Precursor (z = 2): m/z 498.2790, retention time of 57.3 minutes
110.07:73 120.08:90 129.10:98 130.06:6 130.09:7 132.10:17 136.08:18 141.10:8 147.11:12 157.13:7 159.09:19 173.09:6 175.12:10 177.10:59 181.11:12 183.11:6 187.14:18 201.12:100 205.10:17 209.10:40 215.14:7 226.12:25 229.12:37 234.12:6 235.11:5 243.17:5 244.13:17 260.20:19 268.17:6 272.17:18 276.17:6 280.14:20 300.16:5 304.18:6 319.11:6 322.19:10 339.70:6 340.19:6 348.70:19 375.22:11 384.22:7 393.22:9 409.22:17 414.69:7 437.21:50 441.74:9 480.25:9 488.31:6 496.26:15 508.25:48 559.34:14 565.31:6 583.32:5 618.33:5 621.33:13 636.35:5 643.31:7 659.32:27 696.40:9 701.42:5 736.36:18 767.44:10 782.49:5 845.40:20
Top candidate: DLAHALDKL
Probability correct: 99%
Other possibilities: none
Modifications: none
Molecular formula: C44H74N12O14
Calculated monoisotopic mass: 994.5447 Da
Error: -1.3 ppm
Explained intensity: 44%
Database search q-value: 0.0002
Source protein: Aluminum tubes, isoform G (alt, Q960Y8)
Termini: one end was not made by the enzyme
Order not fixed by the main ion series: D1-L2
Matched peaks: imm. H 110.07, y1 132.10, a2 201.12, b2 229.12, y2-NH3 243.17, y2 260.20, internal-AHA 280.14, b3 300.16, internal-LAH 322.19, y6-H2O²⁺ 339.70, y6-NH3²⁺ 340.19, y6²⁺ 348.70, y3 375.22, y7²⁺ 384.22, internal-LAHA 393.22, a4 409.22, b4 437.21, y4 488.31, b5 508.25, y5 559.34, b6 621.33, y6 696.40, b7 736.36, y7 767.44

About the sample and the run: This one is from Drosophila melanogaster. The digesting enzyme was trypsin. Setup: Q Exactive, HCD.